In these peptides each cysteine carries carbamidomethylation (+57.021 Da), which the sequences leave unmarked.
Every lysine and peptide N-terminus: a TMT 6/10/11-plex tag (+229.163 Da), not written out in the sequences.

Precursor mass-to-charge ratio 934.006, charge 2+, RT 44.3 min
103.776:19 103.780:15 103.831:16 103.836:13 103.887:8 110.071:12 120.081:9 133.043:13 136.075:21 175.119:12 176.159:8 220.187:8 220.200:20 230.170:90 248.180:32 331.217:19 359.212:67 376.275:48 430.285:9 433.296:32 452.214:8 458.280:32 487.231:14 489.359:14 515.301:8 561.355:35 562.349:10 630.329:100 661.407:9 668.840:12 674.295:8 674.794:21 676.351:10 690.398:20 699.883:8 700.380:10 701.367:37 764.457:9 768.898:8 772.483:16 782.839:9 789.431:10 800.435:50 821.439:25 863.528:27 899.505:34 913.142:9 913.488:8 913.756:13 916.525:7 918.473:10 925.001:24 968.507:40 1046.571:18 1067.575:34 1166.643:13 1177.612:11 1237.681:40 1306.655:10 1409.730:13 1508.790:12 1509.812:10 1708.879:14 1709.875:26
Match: EVGDAVVFMEQGK
Confidence in the match: firm, 99%
Chemical formula: C77[13C]8H137N17[15N]2O25S | Calculated mass: 1865.9963 Da | Matched intensity: 63% | Neutral mass: 1865.997 Da | Residues the ladder does not order: none
Marked peaks:
| m/z | ion |
|---|---|
| 120.081 | imm F |
| 230.170 | whole tag |
| 331.217 | a1+ |
| 359.212 | b1+ |
| 376.275 | y1+ |
| 430.285 | a2+ |
| 433.296 | y2+ |
| 458.280 | b2+ |
| 515.301 | b3+ |
| 561.355 | y3+ |
| 630.329 | b4+ |
| 690.398 | y4+ |
| 701.367 | b5+ |
| 800.435 | b6+ |
| 821.439 | y5+ |
| 899.505 | b7+ |
| 925.001 | prec-H2O++ |
| 968.507 | y6+ |
| 1046.571 | b8+ |
| 1067.575 | y7+ |
| 1166.643 | y8+ |
| 1177.612 | b9+ |
| 1237.681 | y9+ |
| 1306.655 | b10+ |
| 1409.730 | y11+ |
| 1508.790 | y12+ |

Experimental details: Sample origin: Oceanidesulfovibrio marinus. Conditions of this sample: run type: fraction series; strain: CS1; material: cells. The digest was prepared with trypsin. Fragmentation by HCD; spectra measured on Q Exactive Plus.